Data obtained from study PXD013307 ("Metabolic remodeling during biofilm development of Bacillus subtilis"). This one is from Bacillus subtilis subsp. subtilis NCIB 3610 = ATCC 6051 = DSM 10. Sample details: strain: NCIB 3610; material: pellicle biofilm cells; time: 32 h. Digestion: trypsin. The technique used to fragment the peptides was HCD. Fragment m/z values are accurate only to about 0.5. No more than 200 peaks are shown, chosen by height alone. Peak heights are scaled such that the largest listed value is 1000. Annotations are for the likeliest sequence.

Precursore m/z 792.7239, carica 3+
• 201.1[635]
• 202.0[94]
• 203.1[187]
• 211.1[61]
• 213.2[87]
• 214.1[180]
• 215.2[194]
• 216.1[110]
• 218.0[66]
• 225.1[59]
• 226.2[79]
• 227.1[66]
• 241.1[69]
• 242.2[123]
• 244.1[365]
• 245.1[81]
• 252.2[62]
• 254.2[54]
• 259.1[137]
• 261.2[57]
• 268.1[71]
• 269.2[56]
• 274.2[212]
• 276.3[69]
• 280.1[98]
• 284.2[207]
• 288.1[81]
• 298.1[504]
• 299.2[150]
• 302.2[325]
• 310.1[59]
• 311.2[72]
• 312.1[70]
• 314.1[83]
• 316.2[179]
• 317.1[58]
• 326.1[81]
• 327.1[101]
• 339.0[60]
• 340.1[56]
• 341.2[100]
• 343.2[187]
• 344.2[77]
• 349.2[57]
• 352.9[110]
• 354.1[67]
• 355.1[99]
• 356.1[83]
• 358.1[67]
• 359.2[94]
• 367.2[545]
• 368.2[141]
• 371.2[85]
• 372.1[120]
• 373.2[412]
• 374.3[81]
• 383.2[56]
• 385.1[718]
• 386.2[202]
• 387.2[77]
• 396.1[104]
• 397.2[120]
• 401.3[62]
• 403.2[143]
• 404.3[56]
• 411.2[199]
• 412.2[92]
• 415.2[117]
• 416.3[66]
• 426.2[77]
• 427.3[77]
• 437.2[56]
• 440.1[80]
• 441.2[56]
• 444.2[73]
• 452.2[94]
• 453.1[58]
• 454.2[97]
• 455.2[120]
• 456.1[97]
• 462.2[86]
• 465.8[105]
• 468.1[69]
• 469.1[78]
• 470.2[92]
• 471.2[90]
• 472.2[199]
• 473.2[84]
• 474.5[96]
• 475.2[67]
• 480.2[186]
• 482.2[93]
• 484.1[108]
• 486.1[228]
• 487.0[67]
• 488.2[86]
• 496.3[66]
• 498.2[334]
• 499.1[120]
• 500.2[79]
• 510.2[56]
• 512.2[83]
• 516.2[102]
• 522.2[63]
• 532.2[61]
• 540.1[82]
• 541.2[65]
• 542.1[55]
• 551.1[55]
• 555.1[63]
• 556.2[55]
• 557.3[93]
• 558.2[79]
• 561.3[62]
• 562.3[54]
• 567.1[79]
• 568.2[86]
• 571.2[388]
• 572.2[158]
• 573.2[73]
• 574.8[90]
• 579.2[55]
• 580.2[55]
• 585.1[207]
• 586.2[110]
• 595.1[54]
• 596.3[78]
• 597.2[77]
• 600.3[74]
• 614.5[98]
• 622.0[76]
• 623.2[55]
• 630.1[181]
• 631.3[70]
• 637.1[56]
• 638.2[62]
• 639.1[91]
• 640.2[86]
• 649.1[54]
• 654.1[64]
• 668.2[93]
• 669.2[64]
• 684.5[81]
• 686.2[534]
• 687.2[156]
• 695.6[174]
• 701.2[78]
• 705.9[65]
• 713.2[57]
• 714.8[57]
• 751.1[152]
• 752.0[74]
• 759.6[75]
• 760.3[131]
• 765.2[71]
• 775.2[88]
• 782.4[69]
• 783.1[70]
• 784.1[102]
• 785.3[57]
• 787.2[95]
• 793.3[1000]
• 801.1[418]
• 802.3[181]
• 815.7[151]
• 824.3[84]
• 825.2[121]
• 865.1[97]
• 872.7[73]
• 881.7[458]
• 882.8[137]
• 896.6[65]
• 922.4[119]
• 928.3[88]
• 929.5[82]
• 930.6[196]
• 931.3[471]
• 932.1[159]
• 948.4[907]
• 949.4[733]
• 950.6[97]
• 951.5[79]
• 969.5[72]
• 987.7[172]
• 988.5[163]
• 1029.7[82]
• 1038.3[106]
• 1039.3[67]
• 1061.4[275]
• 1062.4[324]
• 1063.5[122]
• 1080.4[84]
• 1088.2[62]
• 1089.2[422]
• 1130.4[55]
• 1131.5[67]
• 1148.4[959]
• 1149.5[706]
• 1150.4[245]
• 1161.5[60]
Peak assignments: b2+ = 201.1 | y2+ or a3+ = 274.2 | b3+ = 302.2 | b4-H2O+ = 385.1 | b4-H2O+ isotope = 386.2 | b4+ = 403.2 | b4+ isotope = 404.3 | y3+ = 411.2 | b5+ = 516.2 | y4+ = 571.2 | y4+ isotope = 572.2 | y5+ = 686.2 | y5+ isotope = 687.2 | y6+ = 801.1 | y6+ isotope = 802.3 | y13++ = 824.3 | y14++ = 881.7 | y15++ or y7-NH3+ = 931.3 | y7+ = 948.4 | y8+ = 1061.4 | y9-H2O+ = 1130.4 | y9+ = 1148.4 | y9+ isotope = 1149.5
Call: SITTIVNEELQSIFDDC(cam)HVR
P(correct): 0.99
Mods: carbamidomethylation on C17
Precursor mass error: +3.0 ppm
Intensity explained: 29%
Taxon: Bacillus subtilis
Neutral mass: 2375.150 Da
Residues the ladder does not order: S1-I2, E8-Q11, H18-R20